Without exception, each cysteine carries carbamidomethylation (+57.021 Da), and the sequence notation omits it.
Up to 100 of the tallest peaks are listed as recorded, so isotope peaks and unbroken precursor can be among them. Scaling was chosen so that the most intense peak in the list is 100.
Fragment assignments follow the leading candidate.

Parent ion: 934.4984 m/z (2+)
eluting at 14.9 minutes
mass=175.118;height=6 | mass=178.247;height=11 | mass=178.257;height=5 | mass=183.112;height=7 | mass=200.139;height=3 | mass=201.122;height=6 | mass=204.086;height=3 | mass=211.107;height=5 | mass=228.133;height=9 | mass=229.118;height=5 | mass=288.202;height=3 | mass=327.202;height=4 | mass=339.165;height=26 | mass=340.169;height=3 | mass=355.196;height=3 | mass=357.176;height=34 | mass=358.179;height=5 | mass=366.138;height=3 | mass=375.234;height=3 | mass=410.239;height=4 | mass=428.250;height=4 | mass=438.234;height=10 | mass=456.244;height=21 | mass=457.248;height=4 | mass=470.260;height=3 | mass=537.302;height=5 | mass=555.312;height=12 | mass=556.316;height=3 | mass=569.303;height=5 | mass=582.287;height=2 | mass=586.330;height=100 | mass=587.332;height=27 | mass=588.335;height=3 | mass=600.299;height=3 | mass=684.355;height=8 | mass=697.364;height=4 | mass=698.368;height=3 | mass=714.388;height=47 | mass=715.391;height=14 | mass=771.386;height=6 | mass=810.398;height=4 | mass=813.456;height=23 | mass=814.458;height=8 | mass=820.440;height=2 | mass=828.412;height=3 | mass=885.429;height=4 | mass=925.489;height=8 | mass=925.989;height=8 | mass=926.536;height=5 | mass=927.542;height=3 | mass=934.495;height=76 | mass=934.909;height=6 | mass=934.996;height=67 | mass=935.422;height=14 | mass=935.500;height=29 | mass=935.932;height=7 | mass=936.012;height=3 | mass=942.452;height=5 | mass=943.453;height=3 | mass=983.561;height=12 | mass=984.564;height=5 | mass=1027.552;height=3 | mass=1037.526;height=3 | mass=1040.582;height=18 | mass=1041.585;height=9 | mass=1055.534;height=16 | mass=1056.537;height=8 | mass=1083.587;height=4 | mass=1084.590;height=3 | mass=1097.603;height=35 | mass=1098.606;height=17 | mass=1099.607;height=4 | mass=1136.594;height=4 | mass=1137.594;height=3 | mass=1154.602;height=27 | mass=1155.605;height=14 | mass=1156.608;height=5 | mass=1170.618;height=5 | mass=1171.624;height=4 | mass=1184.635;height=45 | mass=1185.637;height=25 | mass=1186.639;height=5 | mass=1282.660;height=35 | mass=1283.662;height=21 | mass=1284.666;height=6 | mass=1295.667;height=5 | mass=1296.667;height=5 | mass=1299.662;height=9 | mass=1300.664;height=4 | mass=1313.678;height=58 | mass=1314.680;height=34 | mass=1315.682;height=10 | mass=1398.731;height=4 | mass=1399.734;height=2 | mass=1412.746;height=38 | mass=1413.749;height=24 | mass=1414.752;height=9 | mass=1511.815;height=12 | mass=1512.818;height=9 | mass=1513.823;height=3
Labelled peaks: no assignments
Sequence: unassigned

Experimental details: Taxonomy: Homo sapiens. Protein cleavage by trypsin. Instrument: Orbitrap Fusion Lumos; fragmentation: HCD.